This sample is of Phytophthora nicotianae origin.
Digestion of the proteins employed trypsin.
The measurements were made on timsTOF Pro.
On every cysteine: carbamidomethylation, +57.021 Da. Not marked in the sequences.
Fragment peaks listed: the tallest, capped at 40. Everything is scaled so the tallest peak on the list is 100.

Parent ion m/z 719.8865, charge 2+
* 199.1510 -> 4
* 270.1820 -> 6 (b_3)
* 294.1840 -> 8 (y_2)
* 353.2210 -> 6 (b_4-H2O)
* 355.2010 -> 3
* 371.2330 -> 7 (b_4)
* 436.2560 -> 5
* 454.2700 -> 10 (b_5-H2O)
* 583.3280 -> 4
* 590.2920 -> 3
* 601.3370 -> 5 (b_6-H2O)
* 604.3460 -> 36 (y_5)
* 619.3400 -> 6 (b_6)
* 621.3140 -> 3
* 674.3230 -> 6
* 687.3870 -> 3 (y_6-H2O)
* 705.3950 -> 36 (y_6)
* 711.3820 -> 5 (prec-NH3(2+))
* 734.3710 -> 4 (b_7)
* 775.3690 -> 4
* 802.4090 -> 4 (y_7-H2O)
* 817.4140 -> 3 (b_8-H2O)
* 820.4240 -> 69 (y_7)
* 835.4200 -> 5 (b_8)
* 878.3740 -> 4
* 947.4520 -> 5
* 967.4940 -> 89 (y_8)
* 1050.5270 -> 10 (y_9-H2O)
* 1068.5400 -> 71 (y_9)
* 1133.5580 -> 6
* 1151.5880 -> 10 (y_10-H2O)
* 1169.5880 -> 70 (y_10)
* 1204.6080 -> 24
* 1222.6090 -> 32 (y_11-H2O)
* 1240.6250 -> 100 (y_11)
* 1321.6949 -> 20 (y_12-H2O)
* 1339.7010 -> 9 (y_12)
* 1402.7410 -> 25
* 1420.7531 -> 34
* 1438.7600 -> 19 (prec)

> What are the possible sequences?
* VVATTFDTPNVFK - 99%

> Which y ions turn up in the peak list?
y2, y5, y6, y7, y8, y9, y10, y11 and y12.

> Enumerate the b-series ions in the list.
b3, b4, b6, b7 and b8.

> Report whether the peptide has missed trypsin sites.
Zero missed sites.